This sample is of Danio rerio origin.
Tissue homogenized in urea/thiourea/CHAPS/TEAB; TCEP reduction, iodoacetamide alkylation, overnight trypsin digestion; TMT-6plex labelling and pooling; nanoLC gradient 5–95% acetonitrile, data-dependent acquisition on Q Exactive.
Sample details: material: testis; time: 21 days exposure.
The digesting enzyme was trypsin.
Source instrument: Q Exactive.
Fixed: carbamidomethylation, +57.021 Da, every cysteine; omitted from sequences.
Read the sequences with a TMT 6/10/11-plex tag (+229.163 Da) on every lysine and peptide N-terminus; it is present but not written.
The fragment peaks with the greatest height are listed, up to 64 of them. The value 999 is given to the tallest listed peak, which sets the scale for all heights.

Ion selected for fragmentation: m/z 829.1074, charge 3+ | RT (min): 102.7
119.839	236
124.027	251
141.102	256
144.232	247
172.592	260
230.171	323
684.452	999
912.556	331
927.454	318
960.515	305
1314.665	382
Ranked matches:
1. LVELLDCVPAGESLSLEQQR (low, 60%)
2. other (low, 40%)
Fragment matches: 960.515 (y8) | 1314.665 (y12) | 684.452 (b4) | 912.556 (b6) | 230.171 (whole tag)